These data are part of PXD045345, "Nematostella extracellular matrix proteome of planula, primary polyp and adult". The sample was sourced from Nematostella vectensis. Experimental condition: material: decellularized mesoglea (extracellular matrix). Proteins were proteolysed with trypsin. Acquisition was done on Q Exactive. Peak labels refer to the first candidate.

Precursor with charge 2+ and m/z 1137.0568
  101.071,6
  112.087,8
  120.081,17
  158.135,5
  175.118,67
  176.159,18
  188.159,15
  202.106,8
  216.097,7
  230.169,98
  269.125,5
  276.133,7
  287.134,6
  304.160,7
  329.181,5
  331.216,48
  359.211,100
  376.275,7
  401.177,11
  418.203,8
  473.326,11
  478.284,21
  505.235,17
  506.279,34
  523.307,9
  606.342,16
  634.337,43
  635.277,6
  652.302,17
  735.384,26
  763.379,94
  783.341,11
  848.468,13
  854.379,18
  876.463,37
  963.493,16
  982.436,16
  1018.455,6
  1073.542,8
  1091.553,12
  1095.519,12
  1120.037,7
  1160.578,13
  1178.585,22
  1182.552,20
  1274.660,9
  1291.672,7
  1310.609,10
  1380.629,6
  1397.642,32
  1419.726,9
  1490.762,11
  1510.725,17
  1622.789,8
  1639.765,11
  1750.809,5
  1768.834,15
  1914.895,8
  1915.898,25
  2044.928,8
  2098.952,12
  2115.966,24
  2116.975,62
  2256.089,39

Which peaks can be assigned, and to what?
359.211 (b(1)); 230.169 (cleaved tag); 763.379 (b(4)); 175.118 (y(1)); 331.216 (a(1)); 634.337 (b(3)); 876.463 (b(5)); 506.279 (b(2)); 1397.642 (y(12)); 735.384 (a(4)); 1178.585 (b(8)); 478.284 (a(2)); 1182.552 (y(10)); 854.379 (y(7)); 505.235 (y(4)); 652.302 (y(5)); 1510.725 (y(13)); 120.081 (Imm-F); 963.493 (b(6)); 606.342 (a(3)); 982.436 (y(8)); 848.468 (a(5)); 1160.578 (b(8)-H2O); 1091.553 (b(7)); 1095.519 (y(9)); 1490.762 (b(11)); 783.341 (y(6)); 401.177 (y(3)-NH3); 1639.765 (y(14)); 1310.609 (y(11)); 1419.726 (b(10)); 1914.895 (y(16)); 112.087 (Imm-R-NH3); 418.203 (y(3)); 1073.542 (b(7)-H2O); 216.097 (internal-SQ); 276.133 (internal-FQ); 304.160 (y(2)); 1291.672 (b(9)); 287.134 (y(2)-NH3); 635.277 (y(5)-NH3); 101.071 (Imm-Q); 329.181 (internal-ISQ); 1750.809 (y(15)-NH3)

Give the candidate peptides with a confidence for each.
(tmt)-EFQEISQSLQAMFSNER
Estimated probability: 0.99
Other candidates: none

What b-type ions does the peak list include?
b1, b2, b3, b4, b5, b6, b7, b8, b9, b10 and b11.

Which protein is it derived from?
Dicer 1 (U3MHS9), residues 1022 to 1038.